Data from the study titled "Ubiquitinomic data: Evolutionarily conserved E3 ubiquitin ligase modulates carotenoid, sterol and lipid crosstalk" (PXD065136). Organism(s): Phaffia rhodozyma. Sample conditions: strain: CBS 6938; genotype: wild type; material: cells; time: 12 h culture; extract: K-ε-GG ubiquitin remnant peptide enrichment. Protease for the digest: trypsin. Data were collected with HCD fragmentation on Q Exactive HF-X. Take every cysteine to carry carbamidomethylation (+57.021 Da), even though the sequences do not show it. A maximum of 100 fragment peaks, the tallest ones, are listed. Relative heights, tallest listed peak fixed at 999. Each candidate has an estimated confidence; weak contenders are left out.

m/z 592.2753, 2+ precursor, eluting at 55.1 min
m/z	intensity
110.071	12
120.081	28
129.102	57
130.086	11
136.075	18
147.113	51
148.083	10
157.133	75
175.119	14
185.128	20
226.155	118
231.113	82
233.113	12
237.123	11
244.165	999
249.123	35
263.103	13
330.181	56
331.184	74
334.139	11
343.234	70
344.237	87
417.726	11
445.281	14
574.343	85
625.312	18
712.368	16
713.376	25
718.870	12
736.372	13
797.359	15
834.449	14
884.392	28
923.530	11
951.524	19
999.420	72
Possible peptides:
1) AIDSGDMTFAR (90%)
Modified residues: none
Molecular formula: C49H78N14O18S
Calculated monoisotopic mass: 1182.5339 Da
Error: +1.8 ppm
Share of listed intensity explained: 12%
Protein match: V-type proton ATPase catalytic subunit A (A0A0F7SJ71)
Position in protein: 787-797
Protein's organism: Phaffia rhodozyma
Precursor neutral mass: 1182.536 Da
Order not fixed by the main ion series: A1-I2, G5-D6, M7-A10
Assignments: 120.08: imm F, 157.13: a2, 175.12: y1, 185.13: b2, 625.31: y5, 797.36: y7, 884.39: y8, 999.42: y9